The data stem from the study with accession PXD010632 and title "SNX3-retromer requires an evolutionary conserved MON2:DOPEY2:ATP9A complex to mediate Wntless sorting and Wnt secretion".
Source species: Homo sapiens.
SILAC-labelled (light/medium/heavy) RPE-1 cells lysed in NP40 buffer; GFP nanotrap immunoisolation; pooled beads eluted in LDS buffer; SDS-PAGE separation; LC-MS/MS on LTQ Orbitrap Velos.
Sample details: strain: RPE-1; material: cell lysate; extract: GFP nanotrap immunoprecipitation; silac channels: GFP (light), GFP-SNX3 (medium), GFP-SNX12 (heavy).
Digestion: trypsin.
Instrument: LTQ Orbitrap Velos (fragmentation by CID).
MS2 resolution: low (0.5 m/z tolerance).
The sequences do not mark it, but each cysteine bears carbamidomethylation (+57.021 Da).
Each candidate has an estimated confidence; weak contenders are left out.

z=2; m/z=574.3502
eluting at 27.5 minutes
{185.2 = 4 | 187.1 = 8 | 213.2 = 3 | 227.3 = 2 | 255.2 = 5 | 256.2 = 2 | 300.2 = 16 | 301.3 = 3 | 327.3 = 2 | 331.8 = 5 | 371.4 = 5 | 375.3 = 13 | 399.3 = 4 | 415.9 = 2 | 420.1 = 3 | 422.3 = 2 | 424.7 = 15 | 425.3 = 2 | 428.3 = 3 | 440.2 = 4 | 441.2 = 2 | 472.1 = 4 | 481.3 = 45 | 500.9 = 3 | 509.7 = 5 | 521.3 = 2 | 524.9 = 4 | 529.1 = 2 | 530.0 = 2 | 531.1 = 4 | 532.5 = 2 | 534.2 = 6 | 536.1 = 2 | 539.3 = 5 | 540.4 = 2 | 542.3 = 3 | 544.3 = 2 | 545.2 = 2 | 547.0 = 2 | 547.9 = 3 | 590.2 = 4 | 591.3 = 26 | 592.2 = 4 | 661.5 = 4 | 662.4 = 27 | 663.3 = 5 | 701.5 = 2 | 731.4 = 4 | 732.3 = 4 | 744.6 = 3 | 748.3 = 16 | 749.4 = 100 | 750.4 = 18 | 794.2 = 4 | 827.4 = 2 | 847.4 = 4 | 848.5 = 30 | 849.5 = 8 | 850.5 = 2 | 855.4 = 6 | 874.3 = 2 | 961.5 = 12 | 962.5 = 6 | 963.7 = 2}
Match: SVLVSAGNVK(+8)R(+10) (0.99)
Modified residues: a heavy SILAC label on K10 and a heavy SILAC label on R11 | Chemical formula: C36[13C]12H88N10[15N]6O15 | Calculated monoisotopic mass: 1146.6840 Da | Matched intensity: 72% | Bond coverage: 8 of 10 | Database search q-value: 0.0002 | Protein: Cytoplasmic dynein 1 heavy chain 1 (DYNC1H1, Q14204) | Taxon: Homo sapiens | Precursor neutral mass: 1146.686 Da | Stretches of unproven order: S1-V2, N8-V9
What each peak is:
{185.2 = 4 [y1] | 187.1 = 8 [b2] | 213.2 = 3 [?] | 227.3 = 2 [?] | 255.2 = 5 [?] | 256.2 = 2 [?] | 300.2 = 16 [b3] | 301.3 = 3 [?] | 327.3 = 2 [?] | 331.8 = 5 [?] | 371.4 = 5 [?] | 375.3 = 13 [y7^2] | 399.3 = 4 [b4] | 415.9 = 2 [?] | 420.1 = 3 [?] | 422.3 = 2 [?] | 424.7 = 15 [y8^2] | 425.3 = 2 [?] | 428.3 = 3 [?] | 440.2 = 4 [?] | 441.2 = 2 [?] | 472.1 = 4 [?] | 481.3 = 45 [y9^2] | 500.9 = 3 [?] | 509.7 = 5 [?] | 521.3 = 2 [?] | 524.9 = 4 [?] | 529.1 = 2 [?] | 530.0 = 2 [?] | 531.1 = 4 [?] | 532.5 = 2 [?] | 534.2 = 6 [y4] | 536.1 = 2 [?] | 539.3 = 5 [b6-18] | 540.4 = 2 [b6-18+i] | 542.3 = 3 [?] | 544.3 = 2 [?] | 545.2 = 2 [?] | 547.0 = 2 [?] | 547.9 = 3 [?] | 590.2 = 4 [?] | 591.3 = 26 [y5] | 592.2 = 4 [y5+i] | 661.5 = 4 [?] | 662.4 = 27 [y6] | 663.3 = 5 [y6+i] | 701.5 = 2 [?] | 731.4 = 4 [y7-18] | 732.3 = 4 [?] | 744.6 = 3 [?] | 748.3 = 16 [?] | 749.4 = 100 [y7] | 750.4 = 18 [y7+i] | 794.2 = 4 [?] | 827.4 = 2 [b9] | 847.4 = 4 [?] | 848.5 = 30 [y8] | 849.5 = 8 [y8+i] | 850.5 = 2 [?] | 855.4 = 6 [?] | 874.3 = 2 [?] | 961.5 = 12 [y9] | 962.5 = 6 [y9+i] | 963.7 = 2 [?]}